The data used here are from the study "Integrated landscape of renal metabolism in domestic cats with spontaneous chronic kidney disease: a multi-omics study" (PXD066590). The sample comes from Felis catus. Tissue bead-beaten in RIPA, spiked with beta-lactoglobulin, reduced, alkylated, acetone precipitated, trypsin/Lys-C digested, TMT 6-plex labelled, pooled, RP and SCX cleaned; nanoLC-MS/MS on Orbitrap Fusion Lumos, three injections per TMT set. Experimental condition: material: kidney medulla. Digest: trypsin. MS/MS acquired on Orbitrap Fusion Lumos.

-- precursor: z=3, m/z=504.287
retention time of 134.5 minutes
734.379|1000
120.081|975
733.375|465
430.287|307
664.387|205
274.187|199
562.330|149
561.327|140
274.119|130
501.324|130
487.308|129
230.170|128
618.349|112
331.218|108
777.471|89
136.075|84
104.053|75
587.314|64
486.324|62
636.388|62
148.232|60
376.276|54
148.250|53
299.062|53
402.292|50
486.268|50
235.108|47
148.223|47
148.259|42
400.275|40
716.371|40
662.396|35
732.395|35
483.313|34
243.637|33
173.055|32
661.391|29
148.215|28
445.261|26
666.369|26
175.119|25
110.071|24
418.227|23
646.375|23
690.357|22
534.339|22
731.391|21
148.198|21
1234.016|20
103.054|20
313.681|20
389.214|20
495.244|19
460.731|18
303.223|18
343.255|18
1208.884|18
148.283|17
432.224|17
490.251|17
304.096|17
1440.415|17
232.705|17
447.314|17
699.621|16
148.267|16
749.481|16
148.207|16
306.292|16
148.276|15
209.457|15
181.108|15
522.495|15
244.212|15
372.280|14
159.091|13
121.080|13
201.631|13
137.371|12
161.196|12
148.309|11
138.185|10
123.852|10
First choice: [TMT6plex]-GLTYLFTPDVR [high]
Modified residues: a TMT 6/10/11-plex tag on the N-terminus
Calculated monoisotopic mass: 1509.8394 Da
Explained intensity: 52%
Cleavages seen: 9 of 10
Protein: Transporter (SLC6A18, A0ABI7VSZ6)
Observed mass: 1509.839 Da
Order taken from the database: G1-L2
Identified fragments:
ion	m/z
imm. F	120.081
imm. Y	136.075
y_1+	175.119
cleaved tag	230.170
y_4++	243.637
y_2+	274.187
a_2+	372.280
y_3+	389.214
b_2+	400.275
b_3-H2O+	483.313
y_4+	486.268
b_3+	501.324
y_5+	587.314
a_4+	636.388
b_4-H2O+	646.375
b_4+	664.387
y_6-H2O+	716.371
y_6+	734.379
a_5+	749.481
b_5+	777.471